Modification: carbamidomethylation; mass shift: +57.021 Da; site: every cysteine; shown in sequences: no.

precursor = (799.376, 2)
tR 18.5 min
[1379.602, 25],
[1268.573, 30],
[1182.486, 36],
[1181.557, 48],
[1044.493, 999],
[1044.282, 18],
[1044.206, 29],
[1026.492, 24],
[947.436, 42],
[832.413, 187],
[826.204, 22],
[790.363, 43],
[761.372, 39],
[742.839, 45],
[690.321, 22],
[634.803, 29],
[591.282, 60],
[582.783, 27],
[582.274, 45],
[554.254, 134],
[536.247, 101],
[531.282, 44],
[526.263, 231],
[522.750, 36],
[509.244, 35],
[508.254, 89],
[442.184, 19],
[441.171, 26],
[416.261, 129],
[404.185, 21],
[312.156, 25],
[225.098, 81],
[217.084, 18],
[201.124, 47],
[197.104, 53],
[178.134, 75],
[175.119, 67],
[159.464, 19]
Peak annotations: {"175.12": "y1", "416.26": "y3", "531.28": "y4", "761.37": "y6", "832.41": "y7", "947.44": "y8", "1044.49": "y9", "522.75": "y9++", "1181.56": "y10", "591.28": "y10++", "1268.57": "y11", "634.80": "y11++", "742.84": "y13++", "201.12": "b2", "554.25": "b5", "1182.49": "b11", "1026.49": "y9-H2O", "582.27": "y10-H2O++", "1379.60": "y12-H2O", "690.32": "y12-H2O++", "312.16": "b3-H2O", "536.25": "b5-H2O", "526.26": "a5", "790.36": "parent-H2O++", "197.10": "internal SH-CO", "225.10": "internal SH", "441.17": "internal SESH"}
Suggested sequence: LSESHPDATEDLQR
Confidence in the match: very strong, 99%
Alternatives: none close
Modified residues: none; Elemental formula: C65H104N20O27; Calculated mass: 1596.7380 Da; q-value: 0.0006; Precursor neutral mass: 1596.737 Da

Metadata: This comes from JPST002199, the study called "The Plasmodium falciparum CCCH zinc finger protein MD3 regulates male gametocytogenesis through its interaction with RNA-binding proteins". The sample: organism: Plasmodium falciparum. Digestion enzyme: trypsin. These are HCD spectra.